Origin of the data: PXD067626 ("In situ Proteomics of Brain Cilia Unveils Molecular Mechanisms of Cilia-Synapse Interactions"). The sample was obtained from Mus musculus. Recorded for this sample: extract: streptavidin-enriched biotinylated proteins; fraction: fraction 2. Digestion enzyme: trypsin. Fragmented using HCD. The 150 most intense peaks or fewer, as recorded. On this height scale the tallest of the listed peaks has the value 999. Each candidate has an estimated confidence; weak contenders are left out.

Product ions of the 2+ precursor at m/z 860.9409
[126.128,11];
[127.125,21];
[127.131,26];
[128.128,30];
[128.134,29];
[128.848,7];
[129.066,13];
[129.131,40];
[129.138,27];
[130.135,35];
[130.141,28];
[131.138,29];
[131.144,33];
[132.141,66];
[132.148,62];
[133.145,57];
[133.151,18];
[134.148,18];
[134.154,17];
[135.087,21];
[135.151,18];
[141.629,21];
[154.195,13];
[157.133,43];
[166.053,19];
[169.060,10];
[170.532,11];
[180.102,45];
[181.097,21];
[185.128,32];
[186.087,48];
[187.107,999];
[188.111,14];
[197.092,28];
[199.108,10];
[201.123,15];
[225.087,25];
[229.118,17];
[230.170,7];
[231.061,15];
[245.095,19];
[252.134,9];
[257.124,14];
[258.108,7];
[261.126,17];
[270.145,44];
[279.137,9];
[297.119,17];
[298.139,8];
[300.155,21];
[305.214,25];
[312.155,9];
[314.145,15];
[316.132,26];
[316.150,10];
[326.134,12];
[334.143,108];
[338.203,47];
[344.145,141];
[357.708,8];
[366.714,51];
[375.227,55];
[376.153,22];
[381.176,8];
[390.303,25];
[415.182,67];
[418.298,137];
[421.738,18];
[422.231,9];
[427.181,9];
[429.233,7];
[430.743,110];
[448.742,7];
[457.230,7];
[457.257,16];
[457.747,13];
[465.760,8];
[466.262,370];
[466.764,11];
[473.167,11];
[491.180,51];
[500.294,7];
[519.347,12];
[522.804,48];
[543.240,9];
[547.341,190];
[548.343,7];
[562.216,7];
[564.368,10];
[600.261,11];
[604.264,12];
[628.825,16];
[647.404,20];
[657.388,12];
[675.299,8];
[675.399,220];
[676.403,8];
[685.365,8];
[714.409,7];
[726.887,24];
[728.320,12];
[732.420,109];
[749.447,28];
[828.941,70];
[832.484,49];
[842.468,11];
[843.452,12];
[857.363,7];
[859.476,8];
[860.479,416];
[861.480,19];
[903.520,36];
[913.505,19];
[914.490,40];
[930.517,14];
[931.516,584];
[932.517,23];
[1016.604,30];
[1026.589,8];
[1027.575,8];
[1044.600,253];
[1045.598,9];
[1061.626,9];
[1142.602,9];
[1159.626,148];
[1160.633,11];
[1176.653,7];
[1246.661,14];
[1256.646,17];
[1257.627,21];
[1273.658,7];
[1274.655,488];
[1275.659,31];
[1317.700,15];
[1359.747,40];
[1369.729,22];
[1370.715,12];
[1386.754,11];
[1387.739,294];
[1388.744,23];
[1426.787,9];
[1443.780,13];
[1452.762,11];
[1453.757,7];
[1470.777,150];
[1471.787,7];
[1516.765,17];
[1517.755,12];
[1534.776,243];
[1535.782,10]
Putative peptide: (+304.21)-LEQGQAIDDLM(+15.99)PA
Assignment confidence: confident, 99%
Precursor error: -0.1 ppm; Share of listed intensity explained: 75%; Source protein: Creatine kinase B-type (Ckb, Q04447); Protein's organism: Mus musculus; Termini: one end was not made by the enzyme; Order not shown by the fragments: Q5-A6, P12-A13
Annotated peaks: 126.128 is reporter; 127.125 is reporter; 127.131 is reporter; 128.128 is reporter; 128.134 is reporter; 129.131 is reporter; 129.138 is reporter; 130.135 is reporter; 130.141 is reporter; 131.138 is reporter; 131.144 is reporter; 132.141 is reporter; 132.148 is reporter; 133.145 is reporter; 133.151 is reporter; 134.148 is reporter; 134.154 is reporter; 135.151 is reporter; 157.133 is internal-AI-CO; 185.128 is internal-AI; 186.087 is internal-QG; 187.107 is y2; 188.111 is y2 13C; 201.123 is internal-ID-CO; 229.118 is internal-ID; 231.061 is internal-DD; 245.095 is internal-M(+15.99)P; 257.124 is internal-GQA; 258.108 is internal-EQ; 261.126 is internal-LM(+15.99); 270.145 is y3-CH4SO; 300.155 is internal-AID; 305.214 is intact tag; 314.145 is internal-QGQ; 316.132 is y3-H2O; 334.143 is y3; 344.145 is internal-IDD; 376.153 is internal-DLM(+15.99); 390.303 is a1; 415.182 is internal-AIDD; 418.298 is b1; 457.230 is internal-IDDL; 491.180 is internal-DDLM(+15.99); 519.347 is a2; 547.341 is b2; 548.343 is b2 13C; 647.404 is a3; 657.388 is b3-H2O; 675.399 is b3; 676.403 is b3 13C; 714.409 is b4-H2O; 732.420 is b4; 828.941 is parent-CH4SO^2+; 842.468 is b5-H2O; 843.452 is b5-NH3; 903.520 is a6; 913.505 is b6-H2O; 914.490 is b6-NH3; 931.516 is b6; 932.517 is b6 13C; 1016.604 is a7; 1026.589 is b7-H2O; 1027.575 is b7-NH3; 1044.600 is b7; 1045.598 is b7 13C; 1142.602 is b8-NH3; 1159.626 is b8; 1160.633 is b8 13C; 1246.661 is a9; 1256.646 is b9-H2O; 1257.627 is b9-NH3; 1274.655 is b9; 1275.659 is b9 13C; 1359.747 is a10; 1369.729 is b10-H2O; 1370.715 is b10-NH3; 1387.739 is b10; 1388.744 is b10 13C; 1470.777 is b11-CH4SO; 1471.787 is b11-CH4SO 13C; 1516.765 is b11-H2O; 1534.776 is b11; 1535.782 is b11 13C